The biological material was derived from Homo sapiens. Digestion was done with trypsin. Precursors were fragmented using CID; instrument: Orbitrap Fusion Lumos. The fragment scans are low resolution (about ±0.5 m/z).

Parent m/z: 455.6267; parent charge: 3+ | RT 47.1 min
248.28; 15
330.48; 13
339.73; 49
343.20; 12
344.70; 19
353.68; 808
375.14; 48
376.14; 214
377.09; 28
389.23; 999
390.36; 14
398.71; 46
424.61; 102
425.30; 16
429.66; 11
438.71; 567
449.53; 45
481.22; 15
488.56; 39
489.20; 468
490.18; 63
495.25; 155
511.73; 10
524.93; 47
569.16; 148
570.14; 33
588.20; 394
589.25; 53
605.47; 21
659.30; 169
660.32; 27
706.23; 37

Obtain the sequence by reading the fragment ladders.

The precursor m/z of 455.6267 at charge 3+ translates to a neutral mass of 1363.858 Da.

y series, read from the C-terminus, starting from water plus a proton (19.018):
y1 376.14: +357.12 = K(+229.16)
y2 489.20: +113.06 = L/I
y3 588.20: +99.00 = V
y4 659.30: +71.10 = A
The last y ion falls 705.57 short of MH+, which corresponds to an unread stretch

Reading the b ions from the N-terminus, with a proton (1.007) as the start:
b? 569.16: +568.15 = an unread stretch
b? 706.23: +137.07 = H

Partial sequence: [568.15 Da]HAVLK(+229.16). L stands for leucine or isoleucine, which have the same mass.

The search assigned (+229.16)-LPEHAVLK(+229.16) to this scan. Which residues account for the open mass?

- (+229.16)-LPE: calculated 568.342, observed 568.15
Peptide mass: 1363.859 Da (calculated).

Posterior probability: 0.99
Fragment assignments: 353.68 b4^2, 376.14 y1, 377.09 y1 iso1, 389.23 b5^2, 398.71 y5^2, 438.71 b6^2, 449.53 precursor-18^3, 489.20 y2, 490.18 y2 iso1, 495.25 b7^2, 569.16 b3, 570.14 b3 iso1, 588.20 y3, 589.25 y3 iso1, 659.30 y4, 660.32 y4 iso1, 706.23 b4